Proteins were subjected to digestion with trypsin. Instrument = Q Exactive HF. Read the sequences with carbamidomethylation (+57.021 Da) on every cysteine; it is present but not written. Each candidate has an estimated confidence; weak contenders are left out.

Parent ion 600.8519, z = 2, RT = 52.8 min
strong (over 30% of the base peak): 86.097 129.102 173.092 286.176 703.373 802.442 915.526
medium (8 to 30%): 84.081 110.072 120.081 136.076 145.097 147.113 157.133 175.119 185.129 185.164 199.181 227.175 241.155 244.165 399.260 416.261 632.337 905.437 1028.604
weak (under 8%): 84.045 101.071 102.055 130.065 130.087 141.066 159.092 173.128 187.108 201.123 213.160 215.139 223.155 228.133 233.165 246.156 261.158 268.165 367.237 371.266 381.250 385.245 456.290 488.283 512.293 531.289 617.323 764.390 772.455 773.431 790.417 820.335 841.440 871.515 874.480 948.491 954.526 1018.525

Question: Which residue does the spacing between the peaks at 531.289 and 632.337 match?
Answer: A residue mass of 101.048, that of threonine (T), matches the observed gap of 101.048.

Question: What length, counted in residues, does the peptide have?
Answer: 12 residues long.

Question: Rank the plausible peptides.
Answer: TAILVATDVAAR
Estimated confidence: very high
Lower-ranked matches: none

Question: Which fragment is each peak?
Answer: 86.097 immonium L/I, 145.097 a2, 157.133 internal AI-CO, 173.092 b2, 175.119 y1, 185.129 internal AI, 185.164 internal LV-CO, 199.181 internal IL-CO, 213.160 internal LV, 227.175 internal IL, 246.156 y2, 268.165 b3-H2O, 286.176 b3, 371.266 a4, 381.250 b4-H2O, 385.245 internal LVAT, 399.260 b4, 416.261 y4, 531.289 y5, 632.337 y6, 703.373 y7, 802.442 y8, 915.526 y9, 1028.604 y10

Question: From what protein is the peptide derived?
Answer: RNA helicase (100121811, A0A7M7GAH5), residues 411 to 422.